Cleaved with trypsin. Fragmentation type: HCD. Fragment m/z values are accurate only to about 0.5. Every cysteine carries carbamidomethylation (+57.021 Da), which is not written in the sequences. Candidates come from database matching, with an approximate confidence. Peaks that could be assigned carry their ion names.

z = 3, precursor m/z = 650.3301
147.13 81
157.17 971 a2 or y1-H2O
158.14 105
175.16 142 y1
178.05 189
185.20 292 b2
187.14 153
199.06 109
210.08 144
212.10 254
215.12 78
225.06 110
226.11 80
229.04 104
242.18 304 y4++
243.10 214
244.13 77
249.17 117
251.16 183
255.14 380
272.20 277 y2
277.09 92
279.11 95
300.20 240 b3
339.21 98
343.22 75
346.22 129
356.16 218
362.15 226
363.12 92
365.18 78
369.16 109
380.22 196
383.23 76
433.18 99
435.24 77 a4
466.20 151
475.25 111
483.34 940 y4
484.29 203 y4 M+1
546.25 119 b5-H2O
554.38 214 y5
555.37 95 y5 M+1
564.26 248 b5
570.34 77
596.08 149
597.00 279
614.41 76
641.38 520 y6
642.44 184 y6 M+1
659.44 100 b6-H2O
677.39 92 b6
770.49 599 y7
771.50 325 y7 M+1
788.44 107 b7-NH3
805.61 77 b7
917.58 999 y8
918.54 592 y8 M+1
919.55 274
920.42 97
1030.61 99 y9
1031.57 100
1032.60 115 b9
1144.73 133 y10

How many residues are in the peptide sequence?
A total of 17 residues.

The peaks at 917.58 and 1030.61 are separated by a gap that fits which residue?
The gap equals 113.03 and corresponds to leucine or isoleucine (L/I), which has a residue mass of 113.08.

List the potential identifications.
AIDYTIQNIFESAPNPR
How sure: almost certain

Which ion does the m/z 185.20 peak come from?
Peak m/z 185.20 -> b2: the first 2 residues (AI), charge 1+.

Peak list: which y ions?
y1, y2, y4, y5, y6, y7, y8, y9 and y10.

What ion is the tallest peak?
Ion: y8. m/z: 917.58. Corresponds to the last 8 residues (FESAPNPR), charge 1+.

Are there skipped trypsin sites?
Count: 0.